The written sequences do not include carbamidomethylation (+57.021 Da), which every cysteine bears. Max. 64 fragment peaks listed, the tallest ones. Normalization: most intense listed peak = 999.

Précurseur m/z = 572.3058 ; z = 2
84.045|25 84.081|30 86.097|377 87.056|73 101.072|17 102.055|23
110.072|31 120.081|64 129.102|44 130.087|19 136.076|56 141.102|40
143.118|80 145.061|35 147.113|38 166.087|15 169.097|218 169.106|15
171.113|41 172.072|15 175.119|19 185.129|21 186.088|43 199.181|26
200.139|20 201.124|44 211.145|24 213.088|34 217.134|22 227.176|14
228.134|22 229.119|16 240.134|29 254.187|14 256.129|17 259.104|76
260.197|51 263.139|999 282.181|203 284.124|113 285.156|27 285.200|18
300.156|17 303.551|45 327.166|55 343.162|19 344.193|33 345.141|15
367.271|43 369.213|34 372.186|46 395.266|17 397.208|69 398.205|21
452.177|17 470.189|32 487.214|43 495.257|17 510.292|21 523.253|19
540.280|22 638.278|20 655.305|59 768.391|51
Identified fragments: 166.087 (y1 +F), 263.139 (y2 +P), 145.061 (b2 +SG), 259.104 (b3 +N), 372.186 (b4 +I), 487.214 (b5 +D), 655.305 (b7 +PA), 768.391 (b8 +L), 470.189 (b5-17), 638.278 (b7-17), 344.193 (a4), 141.102 (internal PA-28), 169.097 (internal PA), 172.072 (internal GN), 185.129 (internal AL), 199.181 (internal LI-28), 200.139 (internal NI-28), 201.124 (internal ID-28), 211.145 (internal IP), 213.088 (internal DP), 227.176 (internal LI), 228.134 (internal NI), 229.119 (internal ID), 282.181 (internal PAL), 284.124 (internal DPA), 285.156 (internal GNI), 343.162 (internal NID), 395.266 (internal PALI), 397.208 (internal IDPA), 86.097 (imm L/I), 87.056 (imm N), 120.081 (imm F)
Candidate: SGNIDPALIPF (prob. 0.85); alternatively SGNLDPALIPF (prob. 0.15)
These differ only by I and L, which have the same mass.
PTMs: none
Elemental formula: C53H82N12O16
Mass error: -0.1 ppm
Bond coverage: 8 of 10
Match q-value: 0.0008
Neutral mass: 1142.597 Da
Order not shown by the fragments: S1-G2, P6-A7

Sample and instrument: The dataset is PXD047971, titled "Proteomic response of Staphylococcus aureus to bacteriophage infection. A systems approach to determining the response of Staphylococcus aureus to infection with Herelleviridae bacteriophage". Species of origin: Staphylococcus aureus. Conditions of this sample: strain: SA191REV (sequence type 239); material: cells; medium: LB. Enzymatic digestion was performed using trypsin. These spectra were measured on Q Exactive HF.